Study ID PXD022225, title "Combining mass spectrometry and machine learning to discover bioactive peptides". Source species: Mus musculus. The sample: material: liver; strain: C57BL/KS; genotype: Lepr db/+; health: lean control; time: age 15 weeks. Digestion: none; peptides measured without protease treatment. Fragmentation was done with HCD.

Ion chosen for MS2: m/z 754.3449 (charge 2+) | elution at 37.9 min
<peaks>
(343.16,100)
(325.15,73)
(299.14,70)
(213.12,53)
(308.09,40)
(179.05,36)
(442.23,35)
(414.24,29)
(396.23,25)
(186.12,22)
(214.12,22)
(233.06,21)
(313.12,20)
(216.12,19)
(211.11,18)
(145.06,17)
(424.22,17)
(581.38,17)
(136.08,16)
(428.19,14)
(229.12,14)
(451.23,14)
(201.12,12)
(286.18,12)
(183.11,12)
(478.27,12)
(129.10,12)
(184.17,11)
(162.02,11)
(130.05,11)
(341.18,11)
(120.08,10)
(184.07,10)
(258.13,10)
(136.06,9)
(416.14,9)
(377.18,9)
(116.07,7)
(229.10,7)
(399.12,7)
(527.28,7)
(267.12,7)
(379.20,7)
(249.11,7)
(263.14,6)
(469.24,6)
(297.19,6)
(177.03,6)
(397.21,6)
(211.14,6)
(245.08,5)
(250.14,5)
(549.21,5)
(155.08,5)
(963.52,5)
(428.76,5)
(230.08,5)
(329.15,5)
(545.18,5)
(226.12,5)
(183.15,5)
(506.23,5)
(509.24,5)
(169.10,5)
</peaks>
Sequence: [Acetyl]-SDNGELEDKPPAPP (90%)
Monoisotopic mass: 1506.6838 Da; Mass error: -5.7 ppm; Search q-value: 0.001; Source protein: Serine/threonine-protein kinase PAK 2 (Pak2, Q8CIN4)
What each peak is:
213.12 → y2
478.27 → y5
130.05 → b1
416.14 → b4
116.07 → y1
399.12 → b4-NH3
245.08 → b2
963.52 → y9
545.18 → b5